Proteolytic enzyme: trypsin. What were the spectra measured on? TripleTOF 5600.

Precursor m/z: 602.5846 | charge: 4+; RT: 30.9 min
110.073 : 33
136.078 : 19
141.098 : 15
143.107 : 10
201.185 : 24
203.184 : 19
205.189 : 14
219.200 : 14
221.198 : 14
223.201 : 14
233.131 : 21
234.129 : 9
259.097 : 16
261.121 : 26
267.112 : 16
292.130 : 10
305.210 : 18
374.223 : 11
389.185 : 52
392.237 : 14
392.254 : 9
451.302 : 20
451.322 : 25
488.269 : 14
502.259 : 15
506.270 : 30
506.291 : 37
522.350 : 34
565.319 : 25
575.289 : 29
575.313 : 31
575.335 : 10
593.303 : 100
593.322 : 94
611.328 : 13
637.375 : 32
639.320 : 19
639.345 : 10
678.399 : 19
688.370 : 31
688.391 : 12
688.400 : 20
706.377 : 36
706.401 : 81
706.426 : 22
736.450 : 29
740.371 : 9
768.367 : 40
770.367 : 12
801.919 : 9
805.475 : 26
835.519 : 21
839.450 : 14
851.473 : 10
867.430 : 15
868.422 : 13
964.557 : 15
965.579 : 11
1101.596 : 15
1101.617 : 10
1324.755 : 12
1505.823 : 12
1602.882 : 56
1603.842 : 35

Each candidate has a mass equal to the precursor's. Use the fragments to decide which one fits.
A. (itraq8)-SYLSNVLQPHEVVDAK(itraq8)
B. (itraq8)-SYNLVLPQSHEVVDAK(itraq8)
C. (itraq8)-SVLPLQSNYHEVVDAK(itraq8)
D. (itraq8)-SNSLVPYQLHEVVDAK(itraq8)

Candidate D. The b and y ions that match come to 7 for A, 7 for B, 7 for C and 14 for D.

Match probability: 0.99
Interpreted peaks: y1 (451.322); y2 (522.350); y3 (637.375); y4 (736.450); y5 (835.519); y6 (964.557); y7 (1101.617); y10 (1505.823); y11 (1602.882); y12++ (851.473); b2 (506.291); b3 (593.322); b4 (706.401); b5 (805.475); y9-H2O (1324.755); b2-H2O (488.269); b3-H2O (575.313); b4-H2O (688.391); a3 (565.319); int PY (261.121); int YQ (292.130); int PYQLH (639.320); int PYQLHE (768.367); H immonium (110.073); Y immonium (136.078); intact tag (305.210)